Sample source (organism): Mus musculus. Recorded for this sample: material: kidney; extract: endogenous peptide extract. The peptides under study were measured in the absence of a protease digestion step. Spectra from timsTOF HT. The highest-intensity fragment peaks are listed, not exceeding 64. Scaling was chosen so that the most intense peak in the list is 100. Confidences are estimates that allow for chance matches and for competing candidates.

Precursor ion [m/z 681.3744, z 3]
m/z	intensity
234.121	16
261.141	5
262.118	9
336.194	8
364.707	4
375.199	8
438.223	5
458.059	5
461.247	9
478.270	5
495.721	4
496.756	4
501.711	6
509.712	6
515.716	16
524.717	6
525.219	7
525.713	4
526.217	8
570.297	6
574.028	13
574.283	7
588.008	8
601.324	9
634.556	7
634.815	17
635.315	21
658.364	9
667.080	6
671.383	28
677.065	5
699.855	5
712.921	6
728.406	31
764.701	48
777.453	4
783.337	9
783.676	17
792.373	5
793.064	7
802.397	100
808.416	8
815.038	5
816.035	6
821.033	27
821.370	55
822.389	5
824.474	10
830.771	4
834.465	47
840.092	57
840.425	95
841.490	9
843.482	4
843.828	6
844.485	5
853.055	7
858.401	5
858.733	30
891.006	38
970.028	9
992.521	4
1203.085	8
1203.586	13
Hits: {"NFIDQTRVLNLGPITRQG": "secure"}
Modifications: none
Mass error: -2.7 ppm
Cleavages seen: 9 of 17
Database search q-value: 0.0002
Protein's organism: Mus musculus
Neutral mass: 2041.101 Da
Fragment annotation: a2 234.12, b2 262.12, y6 2+ 336.19, y7 2+ 364.71, b3 375.20, b7 2+ 438.22, y4 461.25, y9 2+ 478.27, b10 2+ 601.32, y6 671.38, y13 2+ 712.92, y7 728.41, y15 2+ 834.47, y8 841.49, y16 2+ 891.01